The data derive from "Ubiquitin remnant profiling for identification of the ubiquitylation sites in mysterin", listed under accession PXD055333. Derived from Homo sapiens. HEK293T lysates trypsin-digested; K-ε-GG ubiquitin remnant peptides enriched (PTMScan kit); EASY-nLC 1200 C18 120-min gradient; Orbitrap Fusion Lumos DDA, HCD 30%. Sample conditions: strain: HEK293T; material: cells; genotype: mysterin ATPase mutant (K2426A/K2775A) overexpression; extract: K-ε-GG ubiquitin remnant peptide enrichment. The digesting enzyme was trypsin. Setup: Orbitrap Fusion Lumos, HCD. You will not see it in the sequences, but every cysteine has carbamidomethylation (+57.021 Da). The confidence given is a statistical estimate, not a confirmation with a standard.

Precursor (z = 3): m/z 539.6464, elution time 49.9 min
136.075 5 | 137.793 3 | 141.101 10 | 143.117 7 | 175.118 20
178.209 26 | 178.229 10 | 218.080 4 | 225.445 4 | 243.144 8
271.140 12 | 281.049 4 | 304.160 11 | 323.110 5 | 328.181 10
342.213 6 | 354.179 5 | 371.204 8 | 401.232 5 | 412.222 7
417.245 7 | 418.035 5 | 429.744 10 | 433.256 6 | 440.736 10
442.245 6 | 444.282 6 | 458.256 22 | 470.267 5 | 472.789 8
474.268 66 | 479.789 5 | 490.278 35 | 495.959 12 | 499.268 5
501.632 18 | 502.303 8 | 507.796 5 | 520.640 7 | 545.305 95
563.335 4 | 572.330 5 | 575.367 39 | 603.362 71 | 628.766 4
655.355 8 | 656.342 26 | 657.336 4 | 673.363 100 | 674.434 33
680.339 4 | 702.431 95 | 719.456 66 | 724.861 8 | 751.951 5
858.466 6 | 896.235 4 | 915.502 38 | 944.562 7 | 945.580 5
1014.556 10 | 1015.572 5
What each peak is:
| m/z | ion |
|---|---|
| 136.075 | imm Y |
| 175.118 | y_1+ |
| 304.160 | y_2+ |
| 328.181 | y_6-H2O++ |
| 342.213 | VK[GG] internal |
| 371.204 | K[GG]Q internal |
| 417.245 | y_3+ |
| 433.256 | b_3+ |
| 458.256 | y_7++ |
| 472.789 | b_7++ |
| 474.268 | y_4+ |
| 490.278 | b_4+ |
| 545.305 | y_5+ |
| 563.335 | b_9-H2O++ |
| 572.330 | b_9++ |
| 575.367 | a_5+ |
| 603.362 | b_5+ |
| 655.355 | y_6-H2O+ |
| 656.342 | y_6-NH3+ |
| 673.363 | y_6+ |
| 674.434 | a_6+ |
| 702.431 | b_6+ |
| 915.502 | y_7+ |
| 944.562 | b_7+ |
Possible identities:
1. RYIGIVK[GG]QAGLER	99%
Molecular formula: C71H121N23O20; Theoretical neutral mass: 1615.9158 Da; Precursor mass error: +1.0 ppm; Source protein: Heterogeneous nuclear ribonucleoprotein F (HNRNPF, P52597); Position in protein: 218-230; Taxon: Homo sapiens; Observed mass: 1615.917 Da; Order not shown by the fragments: R1-I3